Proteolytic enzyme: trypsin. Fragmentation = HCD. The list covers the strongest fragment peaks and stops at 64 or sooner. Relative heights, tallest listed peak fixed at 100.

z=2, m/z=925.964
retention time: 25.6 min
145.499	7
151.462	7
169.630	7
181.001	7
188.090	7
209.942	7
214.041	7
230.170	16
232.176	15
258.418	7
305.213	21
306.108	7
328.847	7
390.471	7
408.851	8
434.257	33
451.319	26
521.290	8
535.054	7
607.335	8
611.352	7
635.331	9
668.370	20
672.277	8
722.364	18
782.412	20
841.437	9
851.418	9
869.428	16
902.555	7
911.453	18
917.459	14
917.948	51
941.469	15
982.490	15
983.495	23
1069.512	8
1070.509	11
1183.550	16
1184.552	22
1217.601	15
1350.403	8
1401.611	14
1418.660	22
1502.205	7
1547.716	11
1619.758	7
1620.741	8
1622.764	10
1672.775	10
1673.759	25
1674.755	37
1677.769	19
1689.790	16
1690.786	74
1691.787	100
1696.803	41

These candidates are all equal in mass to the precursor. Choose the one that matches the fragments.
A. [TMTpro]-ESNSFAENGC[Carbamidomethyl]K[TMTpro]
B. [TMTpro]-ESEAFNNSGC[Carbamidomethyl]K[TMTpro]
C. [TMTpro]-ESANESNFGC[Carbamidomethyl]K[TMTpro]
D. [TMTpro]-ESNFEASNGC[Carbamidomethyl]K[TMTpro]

Candidate A: [TMTpro]-ESNSFAENGC[Carbamidomethyl]K[TMTpro].

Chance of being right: 99%
Annotation: 451.32 = y1 | 611.35 = y2 | 668.37 = y3 | 782.41 = y4 | 911.45 = y5 | 982.49 = y6 | 434.26 = b1 | 521.29 = b2 | 635.33 = b3 | 722.36 = b4 | 869.43 = b5 | 1069.51 = b7 | 1183.55 = b8 | 851.42 = b5-H2O | 607.34 = a3 | 841.44 = a5 | 917.46 = precursor-NH3^2 | 305.21 = intact tag | 1184.55 = b8 iso1